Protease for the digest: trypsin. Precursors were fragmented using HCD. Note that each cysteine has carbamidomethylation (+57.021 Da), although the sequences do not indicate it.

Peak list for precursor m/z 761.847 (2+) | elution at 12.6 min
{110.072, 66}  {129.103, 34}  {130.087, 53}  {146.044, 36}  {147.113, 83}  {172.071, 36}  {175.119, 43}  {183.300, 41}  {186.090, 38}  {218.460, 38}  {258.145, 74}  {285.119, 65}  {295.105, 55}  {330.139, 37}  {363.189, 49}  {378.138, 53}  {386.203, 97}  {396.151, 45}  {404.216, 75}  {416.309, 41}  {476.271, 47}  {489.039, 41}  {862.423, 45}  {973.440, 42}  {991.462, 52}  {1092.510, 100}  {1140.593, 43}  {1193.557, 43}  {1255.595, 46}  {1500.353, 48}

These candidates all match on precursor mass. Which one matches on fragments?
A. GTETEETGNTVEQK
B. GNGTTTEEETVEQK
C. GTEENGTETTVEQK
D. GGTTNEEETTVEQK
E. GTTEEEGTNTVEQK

B, peptide GNGTTTEEETVEQK. b and y ion matches: 2 for A, 8 for B, 2 for C, 3 for D and 2 for E.

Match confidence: 99%
Annotated peaks:
  129.103 y1-H2O
  130.087 y1-NH3
  147.113 y1
  172.071 b2
  258.145 y2-NH3
  330.139 b4
  386.203 y3-H2O
  404.216 y3
  862.423 y7
  973.440 y8-H2O
  991.462 y8
  1092.510 y9
  1193.557 y10